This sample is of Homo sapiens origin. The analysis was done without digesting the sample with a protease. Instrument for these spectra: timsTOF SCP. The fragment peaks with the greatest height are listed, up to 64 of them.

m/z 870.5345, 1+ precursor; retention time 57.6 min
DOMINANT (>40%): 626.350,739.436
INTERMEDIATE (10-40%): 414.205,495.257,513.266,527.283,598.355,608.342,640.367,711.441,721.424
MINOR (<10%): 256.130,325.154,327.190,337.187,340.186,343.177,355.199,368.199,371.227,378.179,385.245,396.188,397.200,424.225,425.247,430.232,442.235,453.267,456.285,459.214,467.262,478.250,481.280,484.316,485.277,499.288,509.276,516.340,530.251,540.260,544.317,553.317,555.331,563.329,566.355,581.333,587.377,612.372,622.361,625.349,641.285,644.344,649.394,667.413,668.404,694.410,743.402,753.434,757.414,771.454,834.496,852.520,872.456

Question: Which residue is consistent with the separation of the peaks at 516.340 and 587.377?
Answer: A difference of 71.037 is observed; it matches alanine (A), residue mass 71.037.

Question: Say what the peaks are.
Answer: 516.340 = y5; 587.377 = y6 +A; 771.454 = y8 +PS; 355.199 = b4; 442.235 = b5 +S; 513.266 = b6 +A; 626.350 = b7 +L; 739.436 = b8 +I; 337.187 = b4-H2O; 424.225 = b5-H2O; 495.257 = b6-H2O; 608.342 = b7-H2O; 721.424 = b8-H2O; 485.277 = a6; 598.355 = a7; 711.441 = a8; 852.520 = precursor-H2O; 256.130 = int. PSA; 385.245 = int. SALI; 414.205 = int. PSASA; 527.283 = int. PSASAL

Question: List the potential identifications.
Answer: VPSASALII 99%

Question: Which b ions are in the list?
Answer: b4, b5, b6, b7 and b8.

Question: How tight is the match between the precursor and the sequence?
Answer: Theoretical m/z 870.5295; mass error +5.7 ppm.